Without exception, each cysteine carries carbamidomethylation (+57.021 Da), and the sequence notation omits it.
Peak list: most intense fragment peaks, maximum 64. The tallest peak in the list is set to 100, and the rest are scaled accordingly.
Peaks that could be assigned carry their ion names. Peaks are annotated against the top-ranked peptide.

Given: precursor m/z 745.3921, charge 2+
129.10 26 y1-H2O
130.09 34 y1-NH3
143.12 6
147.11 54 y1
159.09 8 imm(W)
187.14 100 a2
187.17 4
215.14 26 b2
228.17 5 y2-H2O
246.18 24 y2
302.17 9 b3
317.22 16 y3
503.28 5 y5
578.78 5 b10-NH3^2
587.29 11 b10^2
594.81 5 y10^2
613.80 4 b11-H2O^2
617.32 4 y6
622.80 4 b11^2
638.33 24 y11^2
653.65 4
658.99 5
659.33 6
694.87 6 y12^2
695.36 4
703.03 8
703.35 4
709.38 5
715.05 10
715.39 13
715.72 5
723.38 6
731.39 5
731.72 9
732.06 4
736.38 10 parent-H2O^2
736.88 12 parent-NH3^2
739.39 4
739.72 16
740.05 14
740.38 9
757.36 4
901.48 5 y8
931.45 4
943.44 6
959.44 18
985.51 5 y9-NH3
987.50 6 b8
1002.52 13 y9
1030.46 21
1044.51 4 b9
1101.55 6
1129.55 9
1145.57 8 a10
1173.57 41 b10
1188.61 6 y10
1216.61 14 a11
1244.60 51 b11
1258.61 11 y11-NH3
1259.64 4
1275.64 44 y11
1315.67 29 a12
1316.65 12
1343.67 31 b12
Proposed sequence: TISWTRQNGEAVK
Posterior probability: 0.99
Chemical formula: C64H104N20O21 | Calculated mass: 1488.7685 Da | Mass error: +0.8 ppm | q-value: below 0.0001 | Taxon: Homo sapiens | Neutral mass: 1488.770 Da | Peptide ends: one end was not made by the enzyme

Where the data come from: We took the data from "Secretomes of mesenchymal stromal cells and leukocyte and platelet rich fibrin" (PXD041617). Sampled organism(s): Homo sapiens. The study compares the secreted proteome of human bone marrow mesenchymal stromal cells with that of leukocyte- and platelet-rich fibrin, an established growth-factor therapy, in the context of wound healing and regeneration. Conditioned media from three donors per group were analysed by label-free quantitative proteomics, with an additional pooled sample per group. Conditions of this sample: material: L-PRF conditioned medium; extract: conditioned medium, 3 kDa ultrafiltration. The enzyme used for digestion was trypsin. MS instrument: LTQ Orbitrap Elite | fragmentation: HCD.